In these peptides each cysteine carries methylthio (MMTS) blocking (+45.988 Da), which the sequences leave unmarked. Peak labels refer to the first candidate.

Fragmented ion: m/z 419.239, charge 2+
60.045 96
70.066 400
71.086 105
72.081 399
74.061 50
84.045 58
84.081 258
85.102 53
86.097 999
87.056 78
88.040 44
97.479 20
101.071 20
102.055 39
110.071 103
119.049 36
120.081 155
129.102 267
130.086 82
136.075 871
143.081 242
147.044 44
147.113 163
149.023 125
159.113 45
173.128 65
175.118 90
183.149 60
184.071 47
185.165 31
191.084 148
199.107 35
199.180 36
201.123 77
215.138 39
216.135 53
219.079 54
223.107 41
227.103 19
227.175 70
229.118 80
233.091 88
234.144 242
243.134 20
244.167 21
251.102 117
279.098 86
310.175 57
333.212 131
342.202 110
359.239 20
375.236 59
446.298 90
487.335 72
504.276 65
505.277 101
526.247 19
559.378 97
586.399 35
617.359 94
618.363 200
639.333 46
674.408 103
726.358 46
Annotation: 60.05 imm. S | 72.08 imm. V | 84.08 imm. K-NH3 | 86.10 imm. L/I | 88.04 imm. D | 129.10 y1-H2O | 130.09 y1-NH3 | 136.08 imm. Y | 147.11 y1 | 199.18 int IL-CO | 201.12 int DI-CO | 215.14 y4-NH3++ | 216.14 y2-H2O | 227.18 int IL | 229.12 int DI | 234.14 y2 | 251.10 a2 | 279.10 b2 | 333.21 y3 | 342.20 int DIL | 446.30 y4 | 559.38 y5 | 674.41 y6
Candidate sequences:
1. YDILVSK - 0.99
PTMs: none; Elemental formula: C39H64N8O12; Theoretical neutral mass: 836.4644 Da; Matched intensity: 59%; From protein: Importin alpha re-exporter (CSE1, P33307)

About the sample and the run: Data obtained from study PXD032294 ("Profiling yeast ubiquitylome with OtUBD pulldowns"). In terms of species, the sample is from Saccharomyces cerevisiae. The study tests an affinity resin built from a high-affinity ubiquitin-binding domain (OtUBD) for enriching ubiquitylated proteins from budding yeast lysates. One experiment compares OtUBD resin with a control resin under native and denaturing lysis. A second compares OtUBD-enriched ubiquitylomes of wild-type yeast with E3 ligase deletion strains (bre1Δ, pib1Δ) by label-free quantitation. Conditions of this sample: material: whole cell lysate, affinity pulldown eluate; medium: YPD; time: mid-exponential phase. Protease used: trypsin. What were the spectra measured on? Q Exactive.